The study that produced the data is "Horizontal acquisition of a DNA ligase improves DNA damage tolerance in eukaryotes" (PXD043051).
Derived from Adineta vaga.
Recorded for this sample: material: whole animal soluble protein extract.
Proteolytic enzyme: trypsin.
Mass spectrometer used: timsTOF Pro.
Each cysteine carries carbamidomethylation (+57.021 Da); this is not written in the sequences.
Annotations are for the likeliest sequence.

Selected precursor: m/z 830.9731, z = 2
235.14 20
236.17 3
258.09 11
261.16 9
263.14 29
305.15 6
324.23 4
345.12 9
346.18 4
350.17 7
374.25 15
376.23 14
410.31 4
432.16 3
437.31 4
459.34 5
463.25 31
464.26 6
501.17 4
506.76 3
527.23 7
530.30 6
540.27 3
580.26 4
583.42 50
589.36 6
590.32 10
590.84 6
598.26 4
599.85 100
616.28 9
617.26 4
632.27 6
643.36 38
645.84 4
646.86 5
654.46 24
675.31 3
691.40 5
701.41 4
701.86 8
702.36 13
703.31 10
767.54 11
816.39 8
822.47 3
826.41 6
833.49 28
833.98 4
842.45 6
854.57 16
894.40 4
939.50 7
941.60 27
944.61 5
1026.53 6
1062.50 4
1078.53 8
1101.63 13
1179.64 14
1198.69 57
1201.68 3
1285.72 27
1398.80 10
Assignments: y_5 at 583.42, y_6 +A at 654.46, y_7 +I at 767.54, y_8 +S at 854.57, y_9 +S at 941.60, y_10 +C at 1101.63, y_11 +P at 1198.69, y_11^2 at 599.85, y_12 +S at 1285.72, y_12^2 at 643.36, y_13 +I at 1398.80, b_2 +YV at 263.14, b_3 +I at 376.23, b_4 +S at 463.25, b_8 at 894.40, b_10 +IA at 1078.53, y_11-H2O^2 at 590.84, y_13-NH3^2 at 691.40, a_2 at 235.14, prec-NH3^2 at 822.47, internal PC at 258.09, internal PIL at 324.23, internal SPC at 345.12, internal PILI at 437.31, internal PCSSIA at 616.28
Proposed sequence: YVISPCSSIAPILIK
Confidence in the match: 99%
Modified residues: only the fixed ones
Precursor error: +2.8 ppm
Matched intensity: 68%
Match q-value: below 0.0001
Neutral mass: 1659.932 Da
Stretches of unproven order: Y1-V2, P11-K15